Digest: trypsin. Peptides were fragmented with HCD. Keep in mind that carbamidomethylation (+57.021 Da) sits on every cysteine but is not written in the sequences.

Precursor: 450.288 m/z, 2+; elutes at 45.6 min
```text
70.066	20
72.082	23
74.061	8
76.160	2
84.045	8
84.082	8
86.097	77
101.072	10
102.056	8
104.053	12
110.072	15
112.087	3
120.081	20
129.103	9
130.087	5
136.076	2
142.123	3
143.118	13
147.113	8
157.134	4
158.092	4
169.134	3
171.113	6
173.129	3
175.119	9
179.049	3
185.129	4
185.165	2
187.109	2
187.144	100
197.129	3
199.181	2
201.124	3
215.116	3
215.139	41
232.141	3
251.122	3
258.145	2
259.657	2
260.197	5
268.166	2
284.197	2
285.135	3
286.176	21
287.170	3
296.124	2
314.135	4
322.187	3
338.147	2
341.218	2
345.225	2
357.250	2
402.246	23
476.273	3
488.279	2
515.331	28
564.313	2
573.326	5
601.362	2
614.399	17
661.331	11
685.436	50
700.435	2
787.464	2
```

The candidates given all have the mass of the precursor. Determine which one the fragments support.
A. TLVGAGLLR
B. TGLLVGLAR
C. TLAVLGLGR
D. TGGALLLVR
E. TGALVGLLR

Candidate C: TLAVLGLGR. Matching b and y ions: 3 for A, 2 for B, 9 for C, 1 for D and 1 for E.

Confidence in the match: almost certain, 99%
Peak assignments:
- 175.119: y1+
- 232.141: y2+
- 345.225: y3+
- 402.246: y4+
- 515.331: y5+
- 614.399: y6+
- 685.436: y7+
- 215.139: b2+
- 286.176: b3+
- 158.092: y1-NH3+
- 215.116: y2-NH3+
- 197.129: b2-H2O+
- 268.166: b3-H2O+
- 74.061: a1+
- 187.144: a2+
- 143.118: internal-AV-CO
- 157.134: internal-LA-CO
- 171.113: internal-AV
- 185.129: internal-LA
- 284.197: internal-LAV
- 341.218: internal-AVLG
- 72.082: Imm-V
- 86.097: Imm-L/I
- 112.087: Imm-R-NH3